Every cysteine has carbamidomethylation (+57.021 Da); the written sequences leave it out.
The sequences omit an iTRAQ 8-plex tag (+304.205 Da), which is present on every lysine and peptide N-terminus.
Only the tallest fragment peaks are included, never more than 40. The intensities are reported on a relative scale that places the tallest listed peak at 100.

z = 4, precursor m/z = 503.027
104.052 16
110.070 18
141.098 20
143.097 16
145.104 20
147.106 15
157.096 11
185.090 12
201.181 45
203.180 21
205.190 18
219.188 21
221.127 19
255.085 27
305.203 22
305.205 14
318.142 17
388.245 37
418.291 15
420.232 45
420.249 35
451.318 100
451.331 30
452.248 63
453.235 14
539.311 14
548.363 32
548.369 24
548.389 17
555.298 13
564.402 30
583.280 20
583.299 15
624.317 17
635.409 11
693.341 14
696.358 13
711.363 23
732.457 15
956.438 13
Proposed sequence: M(ox)MLTFSVFPSPK
Estimated confidence: 0.95
Modifications: oxidation on M1 | Calculated mass: 2008.0987 Da | Bonds covered: 6 of 11 | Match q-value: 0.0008
Interpreted peaks:
y1	451.318
b1	452.248
y2	548.369
b2	583.280
immonium M	104.052
y4	732.457
a2	555.298
y3	635.409

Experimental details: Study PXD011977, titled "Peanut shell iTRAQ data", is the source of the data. Material from Arachis hypogaea was analysed. Experimental condition: run type: fraction series; material: shell; extract: high-pH reversed-phase peptide fraction; itraq channels: mixed treatment conditions. Peptides were generated by digestion with trypsin. The experiment used TripleTOF 5600 as its mass spectrometer.